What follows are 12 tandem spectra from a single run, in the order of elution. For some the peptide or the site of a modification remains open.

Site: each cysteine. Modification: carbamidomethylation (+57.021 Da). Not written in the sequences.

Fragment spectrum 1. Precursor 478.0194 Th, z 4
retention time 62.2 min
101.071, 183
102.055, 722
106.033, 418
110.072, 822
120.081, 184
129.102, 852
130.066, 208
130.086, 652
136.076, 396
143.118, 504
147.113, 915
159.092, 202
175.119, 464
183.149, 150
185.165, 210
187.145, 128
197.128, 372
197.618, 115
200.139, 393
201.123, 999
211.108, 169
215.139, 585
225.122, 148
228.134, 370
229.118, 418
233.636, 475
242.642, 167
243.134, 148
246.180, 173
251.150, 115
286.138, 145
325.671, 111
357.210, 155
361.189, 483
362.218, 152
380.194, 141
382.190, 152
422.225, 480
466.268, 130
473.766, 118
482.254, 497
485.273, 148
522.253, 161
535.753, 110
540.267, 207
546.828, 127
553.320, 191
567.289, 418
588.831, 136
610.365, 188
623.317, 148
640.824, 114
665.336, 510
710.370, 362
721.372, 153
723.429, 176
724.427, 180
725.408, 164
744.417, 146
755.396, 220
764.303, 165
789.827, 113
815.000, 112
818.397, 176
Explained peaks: y1 +K = 147.113; y3^2 +LL = 187.145; b3 +RQH = 422.225; b5^2 +VE = 325.671; b6 +A = 721.372; b6^2 = 361.189; b8^2 +IE = 482.254; y1-H2O = 129.102; y1-NH3 = 130.086; internal KDL = 357.210; imm Q = 101.071; imm E = 102.055; imm H = 110.072
Candidates:
1. RQHVEAIELESKDLLK with an M+1 precursor	65%

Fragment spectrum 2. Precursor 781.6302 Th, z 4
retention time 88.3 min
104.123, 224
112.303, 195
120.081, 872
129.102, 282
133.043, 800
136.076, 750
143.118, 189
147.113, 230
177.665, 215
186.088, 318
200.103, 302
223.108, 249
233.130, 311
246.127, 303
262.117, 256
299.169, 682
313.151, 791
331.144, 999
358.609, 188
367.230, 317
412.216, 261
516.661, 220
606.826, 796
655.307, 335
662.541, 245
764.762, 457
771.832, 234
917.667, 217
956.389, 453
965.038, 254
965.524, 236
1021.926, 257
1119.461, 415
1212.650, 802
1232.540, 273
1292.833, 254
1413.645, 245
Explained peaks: y1 +K = 147.113; y10 = 1212.650; y10^2 = 606.826; b2 +QG = 186.088; b3 +L = 299.169; y1-H2O = 129.102; imm C(cam) = 133.043; imm Y = 136.076
Candidates:
1. QGLLYAYHDGACCSLSIPYNPQNPVRK with an M+2 precursor	60%

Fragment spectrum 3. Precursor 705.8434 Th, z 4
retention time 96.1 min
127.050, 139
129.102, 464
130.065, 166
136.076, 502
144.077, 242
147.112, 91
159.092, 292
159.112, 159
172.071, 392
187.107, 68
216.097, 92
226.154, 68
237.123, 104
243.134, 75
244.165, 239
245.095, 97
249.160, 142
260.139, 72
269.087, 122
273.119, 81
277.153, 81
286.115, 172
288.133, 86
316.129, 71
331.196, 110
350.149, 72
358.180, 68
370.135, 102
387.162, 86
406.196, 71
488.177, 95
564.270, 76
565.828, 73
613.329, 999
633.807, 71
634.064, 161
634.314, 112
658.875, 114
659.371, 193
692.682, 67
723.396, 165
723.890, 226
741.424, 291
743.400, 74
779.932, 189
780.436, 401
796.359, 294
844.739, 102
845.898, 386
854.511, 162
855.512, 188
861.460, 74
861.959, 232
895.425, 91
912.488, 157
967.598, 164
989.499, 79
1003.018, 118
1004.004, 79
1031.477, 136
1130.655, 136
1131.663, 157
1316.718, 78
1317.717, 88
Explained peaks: y13^2 = 796.359; y14^2 +V = 845.898; y14^3 = 564.270; y15^2 +V = 895.425; y18^2 +SNA = 1031.477; y22^3 = 844.739; y22^4 = 633.807; b2 +WT = 288.133; a2 = 260.139; imm W = 159.092
Candidates:
1. WTPM(ox)LISNAVVSEEEREAEKEAER with an M+1 precursor	60%

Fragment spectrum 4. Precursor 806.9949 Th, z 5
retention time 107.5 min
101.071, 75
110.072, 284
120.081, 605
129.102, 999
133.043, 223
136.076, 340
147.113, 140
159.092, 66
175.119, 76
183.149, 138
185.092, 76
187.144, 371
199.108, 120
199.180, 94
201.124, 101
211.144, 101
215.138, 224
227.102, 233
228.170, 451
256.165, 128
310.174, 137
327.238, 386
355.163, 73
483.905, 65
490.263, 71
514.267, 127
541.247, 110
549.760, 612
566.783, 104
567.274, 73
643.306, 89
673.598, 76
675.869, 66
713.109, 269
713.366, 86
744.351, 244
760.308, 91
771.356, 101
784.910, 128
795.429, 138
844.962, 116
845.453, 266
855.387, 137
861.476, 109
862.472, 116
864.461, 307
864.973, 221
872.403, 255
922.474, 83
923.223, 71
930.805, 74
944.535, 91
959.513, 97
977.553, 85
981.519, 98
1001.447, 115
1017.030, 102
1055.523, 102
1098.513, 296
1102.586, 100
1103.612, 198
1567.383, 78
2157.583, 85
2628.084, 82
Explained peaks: y1 +K = 147.113; y2 +Y = 310.174; y4 +GF = 514.267; y5 +E = 643.306; y6 +T = 744.351; y7 +Q = 872.403; y8 +E = 1001.447; y9 +P = 1098.513; y9^2 = 549.760; b2 +VK = 228.170; b3 +V = 327.238; b15^2 = 795.429; b16^2 +V = 844.962; b18^2 +CL = 981.519; y1-H2O = 129.102; y7-NH3 = 855.387; y9-NH3^2 = 541.247; b2-NH3 = 211.144; internal SP = 185.092; internal PE-CO = 199.108; internal SI = 201.124; internal PE = 227.102; internal PEQ = 355.163; imm Q = 101.071; imm H = 110.072; imm F = 120.081; imm C(cam) = 133.043; imm Y = 136.076
Candidates:
1. VKVPLPHSILSESSDVCLFTKDEFDSPEQTEGFYK with an M+2 precursor	90%
Modified residues: only the fixed ones | Molecular formula: C181H274N42O60S | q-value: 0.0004 | Species: Mus musculus

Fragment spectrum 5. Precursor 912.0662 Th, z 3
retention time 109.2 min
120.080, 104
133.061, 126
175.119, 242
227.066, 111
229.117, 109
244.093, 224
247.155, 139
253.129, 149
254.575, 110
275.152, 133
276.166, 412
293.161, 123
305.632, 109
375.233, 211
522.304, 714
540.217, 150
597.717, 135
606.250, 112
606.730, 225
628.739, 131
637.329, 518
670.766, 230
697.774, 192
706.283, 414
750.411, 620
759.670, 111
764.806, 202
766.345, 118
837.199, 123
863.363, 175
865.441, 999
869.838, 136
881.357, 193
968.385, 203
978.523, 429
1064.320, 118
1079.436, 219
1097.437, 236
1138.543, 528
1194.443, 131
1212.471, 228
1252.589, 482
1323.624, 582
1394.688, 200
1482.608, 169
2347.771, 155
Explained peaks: y1 +R = 175.119; y2 +T = 276.166; y3 +V = 375.233; y4 +F = 522.304; y5 +D = 637.329; y6 +L = 750.411; y7 +D = 865.441; y8 +L = 978.523; y9 +C = 1138.543; y10 +N = 1252.589; y11 +A = 1323.624; y12 +A = 1394.688; b2 +(ac)-LH = 293.161; b7 = 766.345; b8 +D = 881.357; b9 +S = 968.385; b10 +E = 1097.437; b11 +D = 1212.471; b11^2 = 606.730; b12^2 +Q = 670.766; b13^2 +A = 706.283; b14 +A = 1482.608; b2-H2O = 275.152; b8-H2O = 863.363; b10-H2O = 1079.436; b10-H2O^2 = 540.217; b11-H2O = 1194.443; b13-NH3^2 = 697.774; b16-H2O^2 = 869.838; internal LD = 229.117; internal DQ = 244.093; imm F = 120.080
Candidates:
1. (ac)-LHGADTEDSEDQAANCLDLDFVTR	65%

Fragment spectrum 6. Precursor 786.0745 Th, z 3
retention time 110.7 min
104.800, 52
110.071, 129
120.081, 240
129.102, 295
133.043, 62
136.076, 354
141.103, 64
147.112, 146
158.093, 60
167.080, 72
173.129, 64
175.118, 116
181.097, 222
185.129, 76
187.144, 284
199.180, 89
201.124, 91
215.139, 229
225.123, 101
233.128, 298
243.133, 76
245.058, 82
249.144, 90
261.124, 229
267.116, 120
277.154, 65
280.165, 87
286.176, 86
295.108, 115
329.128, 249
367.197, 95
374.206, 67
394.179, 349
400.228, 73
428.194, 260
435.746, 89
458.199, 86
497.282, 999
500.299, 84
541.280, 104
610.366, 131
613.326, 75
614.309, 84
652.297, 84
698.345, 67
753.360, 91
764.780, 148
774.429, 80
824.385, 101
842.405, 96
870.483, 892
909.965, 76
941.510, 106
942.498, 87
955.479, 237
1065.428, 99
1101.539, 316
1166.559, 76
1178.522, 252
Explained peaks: y1 +R = 175.118; y3 +PQ = 400.228; y4 +P = 497.282; y4^2 = 249.144; y5 +I = 610.366; y7 +PY = 870.483; y7^2 = 435.746; y8 +A = 941.510; y9 +C = 1101.539; b2 +TL = 215.139; b3 +A = 286.176; b8 = 842.405; b9 +L = 955.479; y1-NH3 = 158.093; b8-H2O = 824.385; a2 = 187.144; internal TV-CO = 173.129; internal LA = 185.129; internal TV = 201.124; internal PY-CO = 233.128; internal PY = 261.124; internal YI = 277.154; internal PCA = 329.128; internal PYI = 374.206; internal PCAV = 428.194; internal PCAVL = 541.280; imm C(cam) = 133.043; imm Y = 136.076
Candidates:
1. TLAEPCAVLPTVCAPYIPPQR with an M+3 precursor	99%
Modified residues: only the fixed ones | Molecular formula: C105H169N27O30S2 | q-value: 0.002 | Species: Mus musculus

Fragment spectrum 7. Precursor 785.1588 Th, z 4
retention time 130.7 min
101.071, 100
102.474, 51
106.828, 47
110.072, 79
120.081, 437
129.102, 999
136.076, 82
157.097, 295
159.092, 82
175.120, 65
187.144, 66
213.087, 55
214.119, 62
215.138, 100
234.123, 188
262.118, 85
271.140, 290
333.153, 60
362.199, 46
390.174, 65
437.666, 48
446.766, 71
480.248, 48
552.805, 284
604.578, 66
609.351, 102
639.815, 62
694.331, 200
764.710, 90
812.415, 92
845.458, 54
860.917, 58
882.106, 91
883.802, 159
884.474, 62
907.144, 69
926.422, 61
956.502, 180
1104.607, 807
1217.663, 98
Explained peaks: y1 +R = 175.120; y7^2 = 446.766; y9 +PD = 1104.607; y9^2 = 552.805; y10^2 +L = 609.351; y20^3 = 812.415; y22^3 +TL = 883.802; y24^3 +FA = 956.502; b2 +GV = 157.097; b3 +N = 271.140; a2 = 129.102; internal TL-CO = 187.144; internal PD = 213.087; internal VN = 214.119; internal TL = 215.138; internal NF-CO = 234.123; internal NF = 262.118; internal NFA = 333.153; imm Q = 101.071; imm F = 120.081
Candidates:
1. GVNFATLLCSKEETQQ(deam)LLPDLKEFLSR	35%
2. GVNFATLLCSKEETQ(deam)QLLPDLKEFLSR	30%
3. GVNFATLLCSKEETQQLLPDLKEFLSR with an M+1 precursor	15%

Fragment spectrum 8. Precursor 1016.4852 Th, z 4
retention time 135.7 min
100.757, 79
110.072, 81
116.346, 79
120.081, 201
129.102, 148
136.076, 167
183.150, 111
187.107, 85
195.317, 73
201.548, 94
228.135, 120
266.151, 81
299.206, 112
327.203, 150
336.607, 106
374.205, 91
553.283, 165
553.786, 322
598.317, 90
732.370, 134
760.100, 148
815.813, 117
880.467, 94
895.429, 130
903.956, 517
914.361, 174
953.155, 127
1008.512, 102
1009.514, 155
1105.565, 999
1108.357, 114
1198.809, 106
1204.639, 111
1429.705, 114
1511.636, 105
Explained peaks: y7 = 732.370; y8 +Y = 895.429; y9 +L = 1008.512; y10 +P = 1105.565; y10^2 = 553.283; y11 +V = 1204.639; b14^2 = 815.813; y1-H2O = 129.102; b16-NH3^2 = 914.361; internal VS = 187.107; internal LN = 228.135; internal PLY = 374.205; imm H = 110.072; imm F = 120.081; imm Y = 136.076
Candidates:
1. CGDPEHPECFSSLNITIPVSLSN(deam)VGFVPLYGGNQTQK	25%
2. CGDPEHPECFSSLNITIPVSLSNVGFVPLYGGNQTQK with an M+1 precursor	20%
3. CGDPEHPECFSSLN(deam)ITIPVSLSNVGFVPLYGGNQTQK	10%

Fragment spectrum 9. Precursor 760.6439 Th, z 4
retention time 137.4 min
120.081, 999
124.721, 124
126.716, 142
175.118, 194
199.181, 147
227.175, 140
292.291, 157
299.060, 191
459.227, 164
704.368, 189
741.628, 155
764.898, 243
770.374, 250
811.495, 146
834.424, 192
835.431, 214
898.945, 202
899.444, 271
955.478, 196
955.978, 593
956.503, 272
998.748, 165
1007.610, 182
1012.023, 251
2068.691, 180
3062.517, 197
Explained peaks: y1 +R = 175.118; y14^2 = 834.424; y15^2 +E = 898.945; y16^2 +L = 955.478; y17^2 +L = 1012.023; b7 = 770.374; b8^2 +F = 459.227; b8-H2O = 899.444; internal LL-CO = 199.181; internal LL = 227.175; imm F = 120.081; y16^2+i = 955.978
Candidates:
1. DRVGVQDFVLLENFTSEAAFIENLRR with an M+1 precursor	45%
2. DRVGVQDFVLLENFTSEAAFIEN(deam)LRR	30%

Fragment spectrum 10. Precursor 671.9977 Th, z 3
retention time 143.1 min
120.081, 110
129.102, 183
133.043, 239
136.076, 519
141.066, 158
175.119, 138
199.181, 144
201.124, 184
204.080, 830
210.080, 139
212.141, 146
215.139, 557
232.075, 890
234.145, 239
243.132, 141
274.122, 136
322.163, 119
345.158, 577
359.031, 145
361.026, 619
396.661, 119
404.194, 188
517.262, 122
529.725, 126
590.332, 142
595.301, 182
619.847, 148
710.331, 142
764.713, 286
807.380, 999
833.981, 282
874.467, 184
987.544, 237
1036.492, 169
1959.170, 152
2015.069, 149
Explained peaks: y1 +R = 175.119; y4 +LFC = 595.301; y5 +D = 710.331; y6 +P = 807.380; y6^2 = 404.194; b2 +EL = 243.132; a2 = 215.139; imm F = 120.081; imm C(cam) = 133.043; imm Y = 136.076
Candidates:
1. ELYSLLCVVEPDLFCR with an M+1 precursor	90%
Modified residues: only the fixed ones | Molecular formula: C90H141N21O27S2 | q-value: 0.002 | Species: Mus musculus

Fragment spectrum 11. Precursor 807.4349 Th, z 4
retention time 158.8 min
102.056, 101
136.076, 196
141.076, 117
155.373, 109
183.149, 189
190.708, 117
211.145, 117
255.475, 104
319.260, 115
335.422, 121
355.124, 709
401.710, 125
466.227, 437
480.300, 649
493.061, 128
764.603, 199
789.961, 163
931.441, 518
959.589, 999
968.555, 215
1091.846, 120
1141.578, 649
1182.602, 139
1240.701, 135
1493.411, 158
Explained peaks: y8 = 931.441; y8^2 = 466.227; y10 +PI = 1141.578; b9 = 968.555; imm E = 102.056; imm Y = 136.076
Candidates:
1. SAAVQLIWVVSQLYPESIVPIPSSNEEIR with an M+2 precursor	60%

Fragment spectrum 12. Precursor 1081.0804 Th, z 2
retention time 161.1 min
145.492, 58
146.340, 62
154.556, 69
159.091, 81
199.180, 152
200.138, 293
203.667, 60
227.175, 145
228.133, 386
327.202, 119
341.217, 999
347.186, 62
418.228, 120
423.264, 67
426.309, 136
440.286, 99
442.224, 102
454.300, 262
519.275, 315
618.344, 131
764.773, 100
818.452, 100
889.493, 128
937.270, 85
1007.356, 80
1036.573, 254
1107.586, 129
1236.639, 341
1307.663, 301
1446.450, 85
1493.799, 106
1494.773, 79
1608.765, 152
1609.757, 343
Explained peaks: y3 +AEK = 347.186; y4 +A = 418.228; y5 +T = 519.275; y6 +V = 618.344; y8 +TV = 818.452; y9 +A = 889.493; y10 +F = 1036.573; y11 +A = 1107.586; y12 +E = 1236.639; y13 +A = 1307.663; y15 +DW = 1608.765; b2 +LI = 227.175; b3 +N = 341.217; b4 +L = 454.300; a2 = 199.180; internal IN-CO = 200.138; internal IN = 228.133; internal NLV = 327.202; internal INLV = 440.286; internal NLVD = 442.224; imm W = 159.091
Candidates:
1. LINLVDWAEAFATVVTAAEK	99%
Modified residues: none | Molecular formula: C100H157N23O30 | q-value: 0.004 | Species: Mus musculus

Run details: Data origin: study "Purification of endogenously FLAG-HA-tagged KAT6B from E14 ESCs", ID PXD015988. The sample analysed here came from Mus musculus. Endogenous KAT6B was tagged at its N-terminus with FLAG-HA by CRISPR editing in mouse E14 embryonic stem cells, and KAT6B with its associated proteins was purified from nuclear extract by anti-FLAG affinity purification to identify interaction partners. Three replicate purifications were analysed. The sample: strain: E14 embryonic stem cells; material: nuclear extract; genotype: endogenous N-terminal FLAG-HA-tagged Kat6b; treatment: FLAG affinity purification, bait KAT6B; extract: anti-FLAG pull-down eluate, in-gel trypsin digest. Cleavage enzyme: trypsin. The instrument in this experiment was Orbitrap Fusion Lumos; ions were fragmented by HCD.